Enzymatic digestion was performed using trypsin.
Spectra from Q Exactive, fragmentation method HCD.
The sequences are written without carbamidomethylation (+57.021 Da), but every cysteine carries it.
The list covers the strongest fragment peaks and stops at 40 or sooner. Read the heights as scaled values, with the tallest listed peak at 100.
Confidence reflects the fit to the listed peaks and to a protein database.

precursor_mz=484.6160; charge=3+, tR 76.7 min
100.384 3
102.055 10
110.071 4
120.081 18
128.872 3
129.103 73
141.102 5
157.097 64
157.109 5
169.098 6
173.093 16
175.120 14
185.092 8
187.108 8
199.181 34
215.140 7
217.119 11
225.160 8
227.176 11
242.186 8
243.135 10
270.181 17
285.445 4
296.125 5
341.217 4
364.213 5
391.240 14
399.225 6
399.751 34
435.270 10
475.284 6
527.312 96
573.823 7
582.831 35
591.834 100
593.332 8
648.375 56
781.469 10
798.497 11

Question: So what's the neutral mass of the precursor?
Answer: 1450.826 Da, from (m/z − 1.00728) × 3.

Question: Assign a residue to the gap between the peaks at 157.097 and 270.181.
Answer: The step is 113.084; leucine or isoleucine (L/I) has residue mass 113.084 and matches it.

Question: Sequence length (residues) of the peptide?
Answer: 13 residues in total.

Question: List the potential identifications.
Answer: (+43.01)-LIESPAPGIISRR
Match confidence: highly likely, 85%
Runners-up: none of these [less likely, 15%]

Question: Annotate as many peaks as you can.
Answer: [(175.120, "y1"), (798.497, "y7"), (399.751, "y7++"), (435.270, "y8++"), (527.312, "y10++"), (591.834, "y11++"), (648.375, "y12++"), (157.097, "b1"), (270.181, "b2"), (399.225, "b3"), (157.109, "y1-H2O"), (781.469, "y7-NH3"), (391.240, "y7-NH3++"), (475.284, "y9-NH3++"), (582.831, "y11-H2O++"), (129.103, "a1"), (242.186, "a2"), (141.102, "int(PA-CO)"), (169.098, "int(PA)"), (185.092, "int(SP)"), (199.181, "int(II-CO)"), (215.140, "int(IE-CO)"), (227.176, "int(II)"), (243.135, "int(IE)"), (102.055, "immonium E")]

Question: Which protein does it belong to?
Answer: ATP synthase subunit alpha, chloroplastic (atpA, P06283), residues 129 to 141.